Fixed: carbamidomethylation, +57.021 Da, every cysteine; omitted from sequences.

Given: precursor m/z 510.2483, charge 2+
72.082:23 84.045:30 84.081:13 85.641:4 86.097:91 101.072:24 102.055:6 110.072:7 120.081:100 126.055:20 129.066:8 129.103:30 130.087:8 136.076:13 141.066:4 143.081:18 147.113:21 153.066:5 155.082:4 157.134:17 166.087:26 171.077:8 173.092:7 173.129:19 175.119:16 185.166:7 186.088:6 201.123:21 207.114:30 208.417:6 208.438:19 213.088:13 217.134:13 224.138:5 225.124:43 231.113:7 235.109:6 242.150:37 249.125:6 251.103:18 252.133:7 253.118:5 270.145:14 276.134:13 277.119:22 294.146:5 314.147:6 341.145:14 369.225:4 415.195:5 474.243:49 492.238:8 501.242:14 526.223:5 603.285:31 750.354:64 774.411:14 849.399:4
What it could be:
1. [+42.0106]-QVFEGQNR - favoured, 75%
Peak assignments: [(120.081, "imm. F"), (750.354, "y6"), (474.243, "y4"), (242.150, "a2"), (603.285, "b5"), (84.045, "imm. E-18"), (101.072, "imm. Q"), (72.082, "imm. V"), (143.081, "a1"), (175.119, "y1"), (270.145, "b2"), (501.242, "p-18^2"), (171.077, "b1"), (252.133, "b2-18"), (102.055, "imm. E"), (253.118, "b2-17")]

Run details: Material from Homo sapiens was analysed. Protease: trypsin. Recorded with HCD fragmentation (instrument: Q Exactive HF).